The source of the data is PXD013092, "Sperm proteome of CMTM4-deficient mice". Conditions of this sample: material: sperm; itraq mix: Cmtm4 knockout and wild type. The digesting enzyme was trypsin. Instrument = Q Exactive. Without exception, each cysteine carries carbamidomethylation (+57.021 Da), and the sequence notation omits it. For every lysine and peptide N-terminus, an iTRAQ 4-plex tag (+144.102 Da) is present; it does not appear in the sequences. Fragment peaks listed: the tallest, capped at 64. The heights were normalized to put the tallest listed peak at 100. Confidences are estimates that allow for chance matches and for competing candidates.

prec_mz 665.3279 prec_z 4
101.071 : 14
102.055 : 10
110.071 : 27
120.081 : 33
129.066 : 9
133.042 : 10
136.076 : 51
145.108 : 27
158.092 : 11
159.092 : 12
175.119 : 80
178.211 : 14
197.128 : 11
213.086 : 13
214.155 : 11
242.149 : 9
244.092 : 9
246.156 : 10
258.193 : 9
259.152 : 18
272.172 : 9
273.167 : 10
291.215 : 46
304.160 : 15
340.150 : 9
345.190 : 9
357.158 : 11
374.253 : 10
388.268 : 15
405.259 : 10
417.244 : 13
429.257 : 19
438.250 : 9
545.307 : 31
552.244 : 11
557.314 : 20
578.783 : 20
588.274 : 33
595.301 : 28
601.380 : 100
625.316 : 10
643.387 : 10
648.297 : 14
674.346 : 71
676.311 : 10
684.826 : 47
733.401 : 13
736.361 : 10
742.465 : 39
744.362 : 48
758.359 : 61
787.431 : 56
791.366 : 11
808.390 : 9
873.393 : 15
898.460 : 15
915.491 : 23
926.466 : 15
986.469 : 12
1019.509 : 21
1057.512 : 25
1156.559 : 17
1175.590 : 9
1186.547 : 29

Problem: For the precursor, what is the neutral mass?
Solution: First m/z − 1.00728, then × 4: 2657.282 Da.

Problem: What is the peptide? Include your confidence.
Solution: NVAQYNANHPDFPMQIEQLER
Est. probability: 0.99
Also possible: nothing close

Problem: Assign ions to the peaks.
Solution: y1 (175.119), y5 (674.346), b12^2 (758.359), y6 (787.431), imm(Y) (136.076), b11^2 (684.826), imm(F) (120.081), y4 (545.307), tag ion (145.108), imm(H) (110.071), b17^2 (1057.512), y7 (915.491), b8 (1019.509), b9^2 (578.783), b4 (557.314), b3 (429.257), b1 (259.152), b9 (1156.559), y2 (304.160), y7-17 (898.460), imm(Q) (101.071), int(PD) (213.086), y3 (417.244), int(QI-28) (214.155), y1-17 (158.092), int(PMQ) (357.158), b11-17^2 (676.311), imm(E) (102.055), int(QI) (242.149)

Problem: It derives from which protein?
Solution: Cytoplasmic dynein 1 heavy chain 1 (Dync1h1, Q9JHU4), residues 2466 to 2486.

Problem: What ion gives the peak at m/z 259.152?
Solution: You are looking at b1 at m/z 259.152, which corresponds to the first residue (N), charge 1+.